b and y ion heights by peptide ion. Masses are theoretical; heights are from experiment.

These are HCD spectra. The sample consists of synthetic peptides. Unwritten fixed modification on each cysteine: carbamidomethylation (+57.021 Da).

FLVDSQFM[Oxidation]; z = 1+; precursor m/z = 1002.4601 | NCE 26
313.12:100% y2,
690.35:69% b6,
528.21:50% y4,
837.41:48% b7,
643.24:39% y5,
261.16:38% b2,
742.31:36% y6,
441.18:34% y3,
475.26:33% b4,
562.29:18% b5,
360.23:17% b3,
166.05:15% y1,
855.39:3% y7

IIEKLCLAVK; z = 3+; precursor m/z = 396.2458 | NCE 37
147.11:100% y1,
703.42:58% y6,
590.33:54% y5,
246.18:51% y2,
317.22:44% y3,
430.30:31% y4,
831.51:19% y7,
416.26:10% y7^2,
227.18:9% b2,
960.55:9% y8,
484.31:8% b4,
757.43:3% b6,
597.40:1% b5

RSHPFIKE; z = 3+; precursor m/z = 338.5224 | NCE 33
381.20:100% b3,
276.16:50% y2,
244.14:28% b2,
148.06:27% y1,
625.32:17% b5,
536.31:12% y4,
317.18:11% y5^2,
313.16:10% b5^2,
389.24:9% y3,
239.63:8% b4^2,
191.10:7% b3^2,
478.25:3% b4,
738.40:3% b6,
633.36:2% y5

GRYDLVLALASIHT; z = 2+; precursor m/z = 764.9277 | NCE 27
257.12:100% y2,
705.40:68% b13^2,
1272.73:63% b12,
1159.65:21% b11,
492.22:16% b4,
501.29:16% b9^2,
888.49:16% b8,
370.21:11% y3,
444.75:11% b8^2,
457.24:11% y4,
528.28:11% y5,
536.81:11% b10^2,
704.37:11% b6,
817.46:11% b7,
1001.58:11% b9,
1072.61:11% b10,
580.33:5% b11^2,
641.36:5% y6,
712.40:5% y7

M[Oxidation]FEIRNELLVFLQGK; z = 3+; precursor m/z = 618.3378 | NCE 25
691.41:100% y6,
592.35:95% y5,
525.26:74% b8^2,
468.72:73% b7^2,
804.50:65% y7,
779.95:60% y13^2,
581.80:48% b9^2,
1049.51:36% b8,
936.42:32% b7,
715.43:29% y12^2,
445.28:24% y4,
853.49:23% y14^2,
1162.59:21% b9,
658.89:17% y11^2,
295.11:16% b2,
631.33:16% b10^2,
346.21:14% y6^2,
424.15:14% b3,
332.19:11% y3,
204.13:10% y2,
917.58:10% y8,
402.75:7% y7^2,
704.87:5% b11^2,
296.68:4% y5^2,
1261.66:4% b10,
147.11:3% y1,
404.19:3% b6^2,
459.29:3% y8^2,
347.17:2% b5^2,
537.24:2% b4,
807.38:2% b6,
761.41:1% b12^2

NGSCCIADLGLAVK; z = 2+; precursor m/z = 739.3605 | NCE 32
786.47:100% y8,
899.56:45% y9,
1059.59:42% y10,
600.41:41% y6,
487.32:34% y5,
715.43:34% y7,
317.22:33% y3,
172.07:32% b2,
147.11:25% y1,
246.18:20% y2,
259.10:19% b3,
1219.62:19% y11,
610.31:12% y11^2,
430.30:10% y4,
419.13:9% b4,
1306.65:5% y12,
579.16:3% b5,
878.31:3% b8,
1048.42:3% b10,
530.30:2% y10^2,
692.25:2% b6,
1363.67:1% y13

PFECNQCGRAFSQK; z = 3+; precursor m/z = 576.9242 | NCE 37
147.11:100% y1,
245.13:100% b2,
953.46:75% y8,
793.43:62% y7,
678.30:60% y11^2,
816.36:48% y13^2,
575.23:27% b9^2,
742.82:24% y12^2,
362.20:21% y3,
1081.52:21% y9,
1195.56:21% y10,
610.75:16% b10^2,
598.29:14% y10^2

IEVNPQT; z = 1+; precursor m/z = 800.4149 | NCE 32
345.18:100% y3,
243.13:24% b2,
248.12:10% y2,
459.22:8% y4,
342.20:7% b3,
456.25:6% b4,
553.30:4% b5

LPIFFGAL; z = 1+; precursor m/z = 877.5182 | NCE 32
211.14:100% b2,
471.30:56% b4,
324.23:47% b3,
618.36:14% b5,
746.42:14% b7,
554.30:12% y5,
764.43:12% y7,
407.23:9% y4,
675.39:9% b6,
260.16:6% y3,
203.14:5% y2,
132.10:4% y1

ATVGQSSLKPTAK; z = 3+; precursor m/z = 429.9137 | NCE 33
416.25:100% y4,
508.79:93% y10^2,
831.49:56% y8,
173.09:41% b2,
558.32:36% y11^2,
147.11:31% y1,
744.46:28% y7,
544.35:22% y5,
657.43:17% y6,
218.15:16% y2,
1016.57:15% y10,
480.28:11% y9^2,
319.20:6% y3,
608.85:5% y12^2,
372.73:4% y7^2,
329.18:3% b4,
959.55:2% y9,
969.54:2% b10,
329.22:1% y6^2,
485.27:1% b10^2

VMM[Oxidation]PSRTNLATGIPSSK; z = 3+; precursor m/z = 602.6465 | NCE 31
714.89:100% y14^2,
418.23:66% y4,
788.41:37% y15^2,
689.38:18% y7,
231.12:17% b2,
760.42:11% y8,
378.15:10% b3,
588.34:9% y6,
234.14:7% y2,
853.93:7% y16^2,
147.11:5% y1,
321.18:4% y3,
933.43:4% b8,
467.22:3% b8^2,
523.76:3% b9^2,
666.37:2% y13^2,
1046.51:2% b9,
531.31:1% y5,
622.85:1% y12^2